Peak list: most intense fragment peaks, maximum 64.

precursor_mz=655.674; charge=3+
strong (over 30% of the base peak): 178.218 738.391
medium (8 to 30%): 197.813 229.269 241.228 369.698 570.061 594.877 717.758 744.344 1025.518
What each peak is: y6 at 738.391, y6(2+) at 369.698, y9 at 1025.518, b6 at 744.344
Best hit: DGK[+114.0429]EVTPVSSIPVETHR
Chance of being right: 0.60
Other contenders: something unlisted - 0.40

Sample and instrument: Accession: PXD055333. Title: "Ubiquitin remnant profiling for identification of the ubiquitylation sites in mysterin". Sample origin: Homo sapiens. Sample conditions: strain: HEK293T; material: cells; extract: K-ε-GG ubiquitin remnant peptide enrichment. Digestion enzyme: trypsin. The instrument in this experiment was Orbitrap Fusion Lumos; ions were fragmented by HCD.